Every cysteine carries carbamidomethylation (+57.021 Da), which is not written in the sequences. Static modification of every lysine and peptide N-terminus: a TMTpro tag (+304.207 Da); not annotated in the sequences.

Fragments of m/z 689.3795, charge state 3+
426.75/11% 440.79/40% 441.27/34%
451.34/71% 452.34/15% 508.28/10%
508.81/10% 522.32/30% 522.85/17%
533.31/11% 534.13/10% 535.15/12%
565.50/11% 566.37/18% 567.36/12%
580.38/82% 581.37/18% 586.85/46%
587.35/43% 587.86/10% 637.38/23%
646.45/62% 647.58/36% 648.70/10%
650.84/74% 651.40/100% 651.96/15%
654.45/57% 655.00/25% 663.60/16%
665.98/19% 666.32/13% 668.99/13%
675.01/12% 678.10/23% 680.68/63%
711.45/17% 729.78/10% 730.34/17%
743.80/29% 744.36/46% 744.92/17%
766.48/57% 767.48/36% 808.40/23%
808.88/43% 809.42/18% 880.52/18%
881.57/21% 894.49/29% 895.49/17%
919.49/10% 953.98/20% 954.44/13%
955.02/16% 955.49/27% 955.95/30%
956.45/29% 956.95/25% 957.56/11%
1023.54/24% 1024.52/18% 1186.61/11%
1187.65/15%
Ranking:
  EVLPHYEQWEK - 99%
Modifications: only the fixed ones
Error: +1.8 ppm
Intensity explained: 41%
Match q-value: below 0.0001
Protein: Acyl-[acyl-carrier-protein] dehydrogenase MbtN (KY5_7096, A0A291QKW5)
Organism: Streptomyces formicae
Order not shown by the fragments: E1-V2, P4-H5
Peak assignments: 440.79 -> b5++; 451.34 -> y1; 452.34 -> y1 13C; 522.32 -> b6++; 533.31 -> b2; 580.38 -> y2; 581.37 -> y2 13C; 586.85 -> b7++; 646.45 -> b3; 650.84 -> b8++; 744.36 -> b9++; 766.48 -> y3; 808.88 -> b10++; 880.52 -> b5; 894.49 -> y4; 895.49 -> y4 13C; 1023.54 -> y5; 1024.52 -> y5 13C; 1186.61 -> y6

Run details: The analysed material came from Streptomyces formicae. Sample conditions: material: whole-cell biomass; medium: SFM agar; time: 5 days growth. Digest: trypsin. MS2 spectra: CID, acquired on Orbitrap Eclipse. Fragment tolerance: 0.5 m/z.